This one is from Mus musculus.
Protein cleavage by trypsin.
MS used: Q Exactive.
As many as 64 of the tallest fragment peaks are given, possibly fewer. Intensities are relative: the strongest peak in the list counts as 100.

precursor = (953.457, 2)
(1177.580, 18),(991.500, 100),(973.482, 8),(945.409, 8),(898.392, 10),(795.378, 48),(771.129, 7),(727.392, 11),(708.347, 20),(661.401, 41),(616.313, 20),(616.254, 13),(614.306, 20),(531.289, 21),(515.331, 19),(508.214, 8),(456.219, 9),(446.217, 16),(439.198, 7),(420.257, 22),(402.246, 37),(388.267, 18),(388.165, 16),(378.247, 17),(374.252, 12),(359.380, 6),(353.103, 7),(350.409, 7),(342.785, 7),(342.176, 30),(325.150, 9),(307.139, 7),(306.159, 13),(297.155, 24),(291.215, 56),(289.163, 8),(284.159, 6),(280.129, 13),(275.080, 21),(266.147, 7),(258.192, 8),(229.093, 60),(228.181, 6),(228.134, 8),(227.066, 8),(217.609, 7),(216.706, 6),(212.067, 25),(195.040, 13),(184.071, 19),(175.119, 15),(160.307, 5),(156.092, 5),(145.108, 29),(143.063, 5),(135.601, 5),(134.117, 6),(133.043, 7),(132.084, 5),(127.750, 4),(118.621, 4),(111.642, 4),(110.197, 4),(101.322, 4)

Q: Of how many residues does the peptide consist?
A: Peptide length = 14 residues.

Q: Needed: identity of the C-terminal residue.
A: That is lysine (K).

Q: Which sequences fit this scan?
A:
* NNINC[Carbamidomethyl]LWPVSC[Carbamidomethyl]QEK[iTRAQ4plex], 0.99

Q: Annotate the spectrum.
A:
y1 +K[iTRAQ4plex] 291.215
y2 +E 420.257
y4 +C[Carbamidomethyl]Q 708.347
y5 +S 795.378
y7 +PV 991.500
y8 +W 1177.580
b2 +NN 229.093
b3 +I 342.176
b4 +N 456.219
b5 +C[Carbamidomethyl] 616.254
y2-H2O 402.246
y3-NH3 531.289
y7-H2O 973.482
b2-NH3 212.067
b3-NH3 325.150
b4-NH3 439.198
b7-NH3 898.392
internal NI 228.134
internal NC[Carbamidomethyl] 275.080
internal PVS 284.159
internal INC[Carbamidomethyl] 388.165
imm(C(cam)) 133.043
whole tag 145.108

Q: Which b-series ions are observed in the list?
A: b2, b3, b4 and b5.

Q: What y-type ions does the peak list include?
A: y1, y2, y4, y5, y7 and y8.

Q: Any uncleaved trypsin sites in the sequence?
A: Count: 0.